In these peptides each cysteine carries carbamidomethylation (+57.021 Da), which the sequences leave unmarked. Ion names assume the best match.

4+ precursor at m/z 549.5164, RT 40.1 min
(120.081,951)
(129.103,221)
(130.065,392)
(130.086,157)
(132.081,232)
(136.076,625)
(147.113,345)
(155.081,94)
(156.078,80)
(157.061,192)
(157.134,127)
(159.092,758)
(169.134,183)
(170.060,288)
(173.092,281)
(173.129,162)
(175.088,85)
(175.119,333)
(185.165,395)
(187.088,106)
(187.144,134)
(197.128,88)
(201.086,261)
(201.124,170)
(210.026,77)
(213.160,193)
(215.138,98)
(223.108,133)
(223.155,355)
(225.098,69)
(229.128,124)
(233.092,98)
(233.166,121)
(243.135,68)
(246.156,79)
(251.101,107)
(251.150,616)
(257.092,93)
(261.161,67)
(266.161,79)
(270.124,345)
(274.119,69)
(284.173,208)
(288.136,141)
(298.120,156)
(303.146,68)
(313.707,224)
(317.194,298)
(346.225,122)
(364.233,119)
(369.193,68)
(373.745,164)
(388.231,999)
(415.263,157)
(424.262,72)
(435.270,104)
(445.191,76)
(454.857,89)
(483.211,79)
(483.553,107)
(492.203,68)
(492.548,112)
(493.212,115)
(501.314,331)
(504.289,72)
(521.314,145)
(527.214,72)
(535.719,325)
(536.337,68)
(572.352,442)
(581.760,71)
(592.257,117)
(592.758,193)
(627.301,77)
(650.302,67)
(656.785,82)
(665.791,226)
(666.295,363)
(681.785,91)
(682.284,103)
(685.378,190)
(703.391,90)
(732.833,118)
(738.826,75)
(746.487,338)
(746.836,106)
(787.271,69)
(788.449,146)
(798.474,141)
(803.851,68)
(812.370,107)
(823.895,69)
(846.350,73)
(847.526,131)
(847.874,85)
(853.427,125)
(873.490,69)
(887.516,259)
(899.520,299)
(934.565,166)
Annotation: immonium W 159.092; y1 175.119; y2-NH3 229.128; y2 246.156; b2 274.119; y3 317.194; b3-H2O 369.193; y4 388.231; y5 501.314; y6 572.352; b12-NH3 2+ 681.785; b12-NH3 2+ iso1 682.284; y7 703.391; b13 2+ 746.836; b14-NH3 2+ 803.851; b15 2+ 847.874; y9 873.490
Peptide matches:
1. WSLVGEHNM[Oxidation]HN[Deamidated]GLMAIAAAR [0.85]
Mods: oxidation on M9 and deamidation on N11 | Elemental formula: C94H147N29O28S2 | Calculated mass: 2194.0412 Da | Precursor mass error: -2.1 ppm | Explained intensity: 22% | Species: Escherichia coli | Residues whose order the peaks leave open: W1-S2, L3-N11, G12-L13

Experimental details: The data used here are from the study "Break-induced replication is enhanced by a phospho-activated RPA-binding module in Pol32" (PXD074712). Species in the dataset: Escherichia coli and Saccharomyces cerevisiae. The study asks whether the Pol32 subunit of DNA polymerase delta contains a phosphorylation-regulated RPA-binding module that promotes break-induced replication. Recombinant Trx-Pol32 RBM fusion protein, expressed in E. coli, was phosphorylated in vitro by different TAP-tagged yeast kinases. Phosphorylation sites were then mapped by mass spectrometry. Experimental condition: material: recombinant Trx-Pol32 RBM (aa 248-264) fusion protein expressed in E. coli; treatment: in vitro kinase reaction with TAP-tagged Cdc7. Peptides were generated by digestion with trypsin. Fragmentation was carried out by HCD, with Orbitrap Exploris 480 as the instrument.